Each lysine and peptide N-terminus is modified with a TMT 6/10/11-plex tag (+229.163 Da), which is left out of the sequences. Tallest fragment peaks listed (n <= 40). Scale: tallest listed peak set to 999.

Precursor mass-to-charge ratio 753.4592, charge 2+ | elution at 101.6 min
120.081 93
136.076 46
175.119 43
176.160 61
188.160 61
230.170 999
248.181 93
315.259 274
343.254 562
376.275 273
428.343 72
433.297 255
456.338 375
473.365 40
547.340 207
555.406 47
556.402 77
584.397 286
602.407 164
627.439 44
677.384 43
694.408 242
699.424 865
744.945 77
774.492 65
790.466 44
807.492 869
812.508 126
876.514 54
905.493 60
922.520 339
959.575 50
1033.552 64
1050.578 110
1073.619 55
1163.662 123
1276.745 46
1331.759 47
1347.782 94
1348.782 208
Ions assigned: y(1) +K at 376.275, y(2) +G at 433.297, y(3) +N at 547.340, y(4) +F at 694.408, y(5) +L at 807.492, y(6) +D at 922.520, y(7) +Q at 1050.578, y(8) +L at 1163.662, b(1) +L at 343.254, b(2) +L at 456.338, b(3) +Q at 584.397, b(4) +D at 699.424, b(5) +L at 812.508, b(6) +F at 959.575, b(7) +N at 1073.619, y(4)-17 at 677.384, y(5)-17 at 790.466, y(6)-17 at 905.493, y(7)-17 at 1033.552, a(1) at 315.259, a(2) at 428.343, a(3) at 556.402, p-17(2+) at 744.945, imm. F at 120.081, tag ion at 230.170
Sequence: LLQDLFNGK
Certainty: 99%
Lower-ranked matches: -
PTMs: only the fixed ones | Chemical formula: C64[13C]8H118N14[15N]2O18 | Calculated mass: 1504.9019 Da | Bond coverage: 8 of 8 | From protein: Heat shock 70 kDa protein cognate 4 (Hsc70-4, P11147) | Location: 349-357 | Precursor neutral mass: 1504.904 Da

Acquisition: The analysed material came from Drosophila melanogaster. The sample: run type: fraction series; strain: w1118; material: thorax (skeletal muscle), male; mixed conditions: age 1 week and 8 weeks; fraction: 13. The enzyme used for digestion was trypsin. The instrument in this experiment was Orbitrap Fusion; ions were fragmented by HCD.